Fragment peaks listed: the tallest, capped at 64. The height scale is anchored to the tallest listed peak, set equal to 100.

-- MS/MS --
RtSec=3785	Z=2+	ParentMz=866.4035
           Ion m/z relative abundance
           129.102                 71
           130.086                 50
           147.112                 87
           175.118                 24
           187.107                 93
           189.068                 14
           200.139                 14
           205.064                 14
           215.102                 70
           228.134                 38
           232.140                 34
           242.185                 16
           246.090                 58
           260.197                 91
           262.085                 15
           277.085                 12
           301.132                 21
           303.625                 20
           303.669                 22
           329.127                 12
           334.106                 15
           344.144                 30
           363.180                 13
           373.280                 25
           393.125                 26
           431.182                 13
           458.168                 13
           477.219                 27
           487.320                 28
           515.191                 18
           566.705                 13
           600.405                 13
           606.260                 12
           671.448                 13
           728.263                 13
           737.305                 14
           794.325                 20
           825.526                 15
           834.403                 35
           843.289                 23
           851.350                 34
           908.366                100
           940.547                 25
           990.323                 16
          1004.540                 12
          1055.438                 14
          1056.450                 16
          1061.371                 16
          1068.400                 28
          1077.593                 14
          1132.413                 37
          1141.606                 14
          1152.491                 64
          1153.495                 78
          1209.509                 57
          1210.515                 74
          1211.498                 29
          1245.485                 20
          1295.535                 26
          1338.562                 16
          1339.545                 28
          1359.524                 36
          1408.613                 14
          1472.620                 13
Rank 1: DVESC(+57.02)HDM(+15.99)AALNILK (firm)
Mass error: -2.5 ppm; Explained intensity: 49%; Taxon: Homo sapiens; Neutral mass: 1730.792 Da
Explained peaks: {"y1-H2O": 129.10, "y1-NH3": 130.09, "y1": 147.11, "a2": 187.11, "b2": 215.10, "y2-H2O": 242.19, "y2": 260.20, "int DM(+15.99)A": 334.11, "b3": 344.14, "y3": 373.28, "b4": 431.18, "y4": 487.32, "b10++": 566.71, "y5": 600.41, "y6": 671.45, "b6": 728.26, "prec-CH4SO++": 834.40, "b7": 843.29, "y9-CH4SO": 940.55, "b8": 990.32, "y9": 1004.54, "b9": 1061.37, "b10-CH4SO": 1068.40, "b10": 1132.41, "y10": 1141.61, "b11": 1245.49, "b12-CH4SO": 1295.54, "b12": 1359.52, "b13-CH4SO": 1408.61, "b13": 1472.62}
Apparently also in the isolation window: MGGM(+15.99)EGPFGGGMENMGR (2+, m/z 865.84): y1 175.12, b2 189.07, y2 232.14, b3 246.09, y3 363.18, b4 393.13, y4 477.22, y6 737.31, y7 794.33, y8 851.35, y9 908.37, y10 1055.44, y11 1152.49, y12 1209.51

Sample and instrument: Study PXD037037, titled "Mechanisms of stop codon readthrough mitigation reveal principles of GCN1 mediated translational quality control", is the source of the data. Species listed for the study: Caenorhabditis elegans and Homo sapiens. The protein sample was treated with trypsin for digestion. Acquired on Q Exactive HF with HCD.